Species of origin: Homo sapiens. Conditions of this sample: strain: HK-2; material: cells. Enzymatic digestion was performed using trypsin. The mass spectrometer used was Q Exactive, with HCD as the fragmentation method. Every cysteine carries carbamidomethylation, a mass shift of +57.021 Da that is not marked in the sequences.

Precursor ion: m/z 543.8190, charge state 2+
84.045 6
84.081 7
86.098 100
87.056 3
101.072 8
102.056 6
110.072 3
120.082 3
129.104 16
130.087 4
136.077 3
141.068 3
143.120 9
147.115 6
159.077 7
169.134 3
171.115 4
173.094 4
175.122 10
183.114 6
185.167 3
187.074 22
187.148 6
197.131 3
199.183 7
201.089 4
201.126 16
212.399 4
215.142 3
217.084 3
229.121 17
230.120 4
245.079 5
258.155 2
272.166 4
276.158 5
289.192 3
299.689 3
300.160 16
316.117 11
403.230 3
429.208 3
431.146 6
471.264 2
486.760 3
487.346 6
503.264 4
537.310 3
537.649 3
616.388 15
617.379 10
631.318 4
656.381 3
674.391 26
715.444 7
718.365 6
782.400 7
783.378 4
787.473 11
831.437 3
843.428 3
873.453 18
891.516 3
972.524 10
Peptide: GELIGTLNAAK
Chance of being right: 99%
Modifications: none; Molecular formula: C47H83N13O16; Calculated mass: 1085.6081 Da; Mass error: +14.1 ppm; Intensity explained: 57%; Protein's organism: Homo sapiens; Measured neutral mass: 1085.623 Da; Termini: one end was not made by the enzyme; Residues the ladder does not order: G1-E2, T6-L7
Marked peaks: 147.115 [y1]; 289.192 [y3]; 403.230 [y4]; 617.379 [y6]; 674.391 [y7]; 787.473 [y8]; 187.074 [b2]; 300.160 [b3]; 129.104 [y1-18]; 130.087 [y1-17]; 201.126 [y2-17]; 656.381 [y7-18]; 159.077 [a2]; 272.166 [a3]; 143.120 [int IG-28]; 171.115 [int IG]; 187.148 [int TL-28]; 197.131 [int TL-18]; 215.142 [int TL]; 84.045 [immonium E-18]; 84.081 [immonium K-17]; 86.098 [immonium L/I]; 87.056 [immonium N]; 102.056 [immonium E]